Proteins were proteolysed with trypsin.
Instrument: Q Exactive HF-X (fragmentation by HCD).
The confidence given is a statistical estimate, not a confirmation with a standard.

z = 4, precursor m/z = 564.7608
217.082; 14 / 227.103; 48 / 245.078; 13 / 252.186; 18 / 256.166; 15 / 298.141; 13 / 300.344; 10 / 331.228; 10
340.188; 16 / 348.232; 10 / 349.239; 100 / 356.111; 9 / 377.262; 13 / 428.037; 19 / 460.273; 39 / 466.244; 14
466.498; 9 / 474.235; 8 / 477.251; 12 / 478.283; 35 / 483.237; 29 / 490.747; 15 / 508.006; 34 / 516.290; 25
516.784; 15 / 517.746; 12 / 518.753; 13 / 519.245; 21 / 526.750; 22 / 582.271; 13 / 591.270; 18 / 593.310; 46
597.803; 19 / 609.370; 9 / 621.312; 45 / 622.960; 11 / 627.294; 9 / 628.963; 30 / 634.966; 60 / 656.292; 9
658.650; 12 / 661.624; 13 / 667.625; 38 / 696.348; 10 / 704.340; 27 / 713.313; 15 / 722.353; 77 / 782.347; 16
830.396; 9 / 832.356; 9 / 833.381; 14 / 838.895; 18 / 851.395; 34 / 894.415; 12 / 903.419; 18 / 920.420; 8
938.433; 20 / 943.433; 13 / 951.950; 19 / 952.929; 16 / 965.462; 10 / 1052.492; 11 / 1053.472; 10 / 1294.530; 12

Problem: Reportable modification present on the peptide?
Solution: Yes, modified as follows: a SILAC label on K8, phosphorylation on S11 and a SILAC label on K20.

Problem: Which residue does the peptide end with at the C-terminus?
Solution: K, lysine.

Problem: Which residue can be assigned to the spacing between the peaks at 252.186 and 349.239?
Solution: With a residue mass of 97.053, proline (P) matches the gap of 97.053.

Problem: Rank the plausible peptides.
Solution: IAAPELHK[Label:2H(4)]GDS[Phospho]DSEEDEPTK[Label:2H(4)] [0.95]

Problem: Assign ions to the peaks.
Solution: 217.082 = internal SE | 227.103 = internal PE | 245.078 = internal ED | 252.186 = y2 | 256.166 = b3 | 298.141 = internal APE | 331.228 = y3-H2O | 340.188 = internal PEL | 349.239 = y3 | 460.273 = y4-H2O | 477.251 = internal PELH | 478.283 = y4 | 593.310 = y5 | 609.370 = internal PELHK[Label:2H(4)] | 667.625 = y17 3+ | 704.340 = y6-H2O | 722.353 = y6 | 782.347 = y14-H3PO4 2+ | 832.356 = b15 2+ | 833.381 = y7-H2O | 838.895 = y15-H3PO4 2+ | 851.395 = y7 | 903.419 = y16-H3PO4 2+ | 920.420 = y8-H2O | 938.433 = y8 | 951.950 = y17-H3PO4 2+ | 1294.530 = y12-H3PO4